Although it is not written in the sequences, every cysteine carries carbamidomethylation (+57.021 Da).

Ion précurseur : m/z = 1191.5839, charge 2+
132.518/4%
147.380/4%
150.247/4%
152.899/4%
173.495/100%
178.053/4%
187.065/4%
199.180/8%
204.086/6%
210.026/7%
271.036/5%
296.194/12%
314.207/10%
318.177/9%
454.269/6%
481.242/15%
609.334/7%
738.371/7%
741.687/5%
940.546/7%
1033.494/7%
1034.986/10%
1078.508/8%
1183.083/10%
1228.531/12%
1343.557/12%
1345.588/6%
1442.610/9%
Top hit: LISLSAQNLVDCSNEEKYGNK, 90%
Calculated mass: 2381.1533 Da
Intensity explained: 45%
Cleavages seen: 9 of 20
From protein: Cathepsin S (Ctss, O70370)
Residues: 167-187
Protein's organism: Mus musculus
Measured neutral mass: 2381.153 Da
Peak labels: 481.242 = y4, 1343.557 = y11, 296.194 = b3-H2O, 1228.531 = y10, 1183.083 = p-NH3++, 314.207 = b3, 1034.986 = y18++, 1442.610 = y12, 318.177 = y3, 199.180 = a2, 1078.508 = y19++, 738.371 = y6, 940.546 = b9, 609.334 = y5

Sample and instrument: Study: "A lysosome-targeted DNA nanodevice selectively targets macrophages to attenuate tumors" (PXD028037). The sample derives from Mus musculus. Peptides were produced with trypsin as the protease. Spectra were recorded on Orbitrap Fusion Lumos using HCD fragmentation.